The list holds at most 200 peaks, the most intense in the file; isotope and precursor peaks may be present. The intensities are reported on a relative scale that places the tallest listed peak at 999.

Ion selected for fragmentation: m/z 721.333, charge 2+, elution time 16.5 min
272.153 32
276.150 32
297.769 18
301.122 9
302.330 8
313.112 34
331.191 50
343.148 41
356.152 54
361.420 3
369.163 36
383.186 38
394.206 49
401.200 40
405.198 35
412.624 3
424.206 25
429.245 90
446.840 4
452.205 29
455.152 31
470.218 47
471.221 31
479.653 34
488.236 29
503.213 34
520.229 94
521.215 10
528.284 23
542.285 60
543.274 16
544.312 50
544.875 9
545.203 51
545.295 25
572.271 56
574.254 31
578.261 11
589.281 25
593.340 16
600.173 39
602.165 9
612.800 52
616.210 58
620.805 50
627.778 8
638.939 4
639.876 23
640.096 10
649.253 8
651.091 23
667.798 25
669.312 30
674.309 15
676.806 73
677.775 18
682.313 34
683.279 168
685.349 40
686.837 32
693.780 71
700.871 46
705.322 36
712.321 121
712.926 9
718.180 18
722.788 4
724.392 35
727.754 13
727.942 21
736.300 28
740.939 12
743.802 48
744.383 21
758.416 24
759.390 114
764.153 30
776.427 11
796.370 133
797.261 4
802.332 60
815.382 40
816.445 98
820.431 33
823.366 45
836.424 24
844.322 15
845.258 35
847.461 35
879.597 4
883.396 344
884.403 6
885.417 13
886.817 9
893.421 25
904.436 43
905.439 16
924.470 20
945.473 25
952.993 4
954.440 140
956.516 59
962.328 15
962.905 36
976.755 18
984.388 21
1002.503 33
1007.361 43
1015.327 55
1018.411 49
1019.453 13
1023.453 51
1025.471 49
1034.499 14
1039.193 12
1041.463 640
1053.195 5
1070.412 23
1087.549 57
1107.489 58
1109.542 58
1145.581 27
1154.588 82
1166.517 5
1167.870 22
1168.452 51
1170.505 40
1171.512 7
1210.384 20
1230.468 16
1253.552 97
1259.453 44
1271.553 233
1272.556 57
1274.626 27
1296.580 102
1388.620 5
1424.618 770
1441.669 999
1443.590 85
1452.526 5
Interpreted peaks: 272.153 [b3]; 276.150 [y2]; 383.186 [b4-H2O]; 401.200 [b4]; 405.198 [y3]; 470.218 [b5-H2O]; 471.221 [b5-H2O 13C]; 488.236 [b5]; 520.229 [y4]; 627.778 [y11-NH3 2+]; 676.806 [y12-H2O 2+]; 683.279 [y5]; 712.321 [parent-H2O 2+]; 759.390 [b8]; 796.370 [y6]; 883.396 [y7]; 884.403 [y7 13C]; 904.436 [b9-H2O]; 905.439 [b9-H2O 13C]; 954.440 [y8]; 1019.453 [b10-H2O]; 1023.453 [y9-H2O]; 1041.463 [y9]; 1166.517 [b11]; 1170.505 [y10]; 1171.512 [y10 13C]; 1253.552 [y11-H2O]; 1271.553 [y11]; 1272.556 [y11 13C]
Top candidate: AVTESASLYDEEK
Estimated confidence: 99%
Also possible: none
Formula: C61H96N14O26 | Matched intensity: 34% | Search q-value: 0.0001 | From protein: BRO domain-containing protein 1 (PDIGIT_LOCUS10286, A0A9W4XX71) | Taxon: Periconia digitata | Order not shown by the fragments: A1-V2, E12-K13

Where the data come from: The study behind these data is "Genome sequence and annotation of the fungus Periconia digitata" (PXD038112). Sample species: Periconia digitata. The sample: strain: Y3 (CNCM I-4278); material: mycelium. The protease used was trypsin. Source instrument: timsTOF Pro.